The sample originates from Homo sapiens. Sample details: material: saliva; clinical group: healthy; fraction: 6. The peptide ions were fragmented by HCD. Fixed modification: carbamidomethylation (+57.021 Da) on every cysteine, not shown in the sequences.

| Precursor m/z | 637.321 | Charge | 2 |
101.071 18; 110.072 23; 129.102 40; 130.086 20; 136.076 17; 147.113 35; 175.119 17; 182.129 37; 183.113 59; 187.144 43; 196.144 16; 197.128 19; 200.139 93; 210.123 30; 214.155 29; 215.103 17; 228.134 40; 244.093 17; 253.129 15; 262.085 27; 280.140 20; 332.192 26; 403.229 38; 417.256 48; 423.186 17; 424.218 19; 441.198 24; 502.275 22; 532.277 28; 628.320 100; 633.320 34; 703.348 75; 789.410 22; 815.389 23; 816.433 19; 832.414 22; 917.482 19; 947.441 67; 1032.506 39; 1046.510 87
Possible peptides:
1. QVVDQATEAGQK [confident]
PTMs: none; Chemical formula: C52H88N16O21; Theoretical neutral mass: 1272.6310 Da; Cleavages seen: 8 of 11; Source protein: Adipogenesis regulatory factor (ADIRF, Q15847); Protein positions: 30-41; Organism: Homo sapiens
Fragment matches:
101.071 18 (a1); 110.072 23 (n/a); 129.102 40 (y1-H2O); 130.086 20 (y1-NH3); 136.076 17 (n/a); 147.113 35 (y1); 175.119 17 (n/a); 182.129 37 (n/a); 183.113 59 (n/a); 187.144 43 (n/a); 196.144 16 (n/a); 197.128 19 (n/a); 200.139 93 (a2); 210.123 30 (b2-H2O); 214.155 29 (n/a); 215.103 17 (int VD); 228.134 40 (b2); 244.093 17 (int DQ); 253.129 15 (n/a); 262.085 27 (n/a); 280.140 20 (n/a); 332.192 26 (y3); 403.229 38 (y4); 417.256 48 (n/a); 423.186 17 (n/a); 424.218 19 (b4-H2O); 441.198 24 (n/a); 502.275 22 (n/a); 532.277 28 (y5); 628.320 100 (p-H2O²⁺); 633.320 34 (y6); 703.348 75 (n/a); 789.410 22 (n/a); 815.389 23 (y8-NH3); 816.433 19 (n/a); 832.414 22 (y8); 917.482 19 (n/a); 947.441 67 (y9); 1032.506 39 (n/a); 1046.510 87 (y10)